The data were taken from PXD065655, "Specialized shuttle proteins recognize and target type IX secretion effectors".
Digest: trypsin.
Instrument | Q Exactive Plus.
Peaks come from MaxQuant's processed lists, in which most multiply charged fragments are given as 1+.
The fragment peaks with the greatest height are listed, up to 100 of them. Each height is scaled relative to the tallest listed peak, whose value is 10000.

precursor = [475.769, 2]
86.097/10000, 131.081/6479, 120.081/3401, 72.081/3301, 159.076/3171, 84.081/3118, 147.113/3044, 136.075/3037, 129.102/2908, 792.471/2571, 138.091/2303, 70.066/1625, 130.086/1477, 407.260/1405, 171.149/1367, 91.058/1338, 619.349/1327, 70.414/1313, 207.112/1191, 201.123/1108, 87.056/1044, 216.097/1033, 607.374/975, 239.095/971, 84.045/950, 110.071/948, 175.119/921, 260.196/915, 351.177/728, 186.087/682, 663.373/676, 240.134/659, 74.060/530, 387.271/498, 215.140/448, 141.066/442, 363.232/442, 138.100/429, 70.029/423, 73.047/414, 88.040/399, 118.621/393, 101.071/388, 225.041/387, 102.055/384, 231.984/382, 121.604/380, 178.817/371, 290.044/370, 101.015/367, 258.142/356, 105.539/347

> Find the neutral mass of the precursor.
Result 949.523 Da; calc: (m/z − 1.00728) × 2.

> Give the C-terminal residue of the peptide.
That is lysine (K).

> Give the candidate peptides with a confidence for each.
SAGQSLFLK (0.99)

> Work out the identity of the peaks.
86.097 imm L/I, 131.081 a2, 120.081 imm F, 159.076 b2, 84.081 imm K-NH3, 147.113 y1, 129.102 y1-H2O, 130.086 y1-NH3, 407.260 y3, 201.123 int(SL), 216.097 b3, 607.374 y5, 84.045 imm Q-NH3, 260.196 y2, 186.087 int(GQ), 141.066 b2-H2O, 101.071 imm Q

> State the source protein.
Alpha-2-macroglobulin domain protein (SAMN05444388_101405, A0A1M5GGP9), residues 1609 to 1617 (not unique: other genes encoding it, 1).

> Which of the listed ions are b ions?
b2 and b3.

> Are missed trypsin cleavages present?
Count: 0.

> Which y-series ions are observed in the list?
y1, y2, y3 and y5.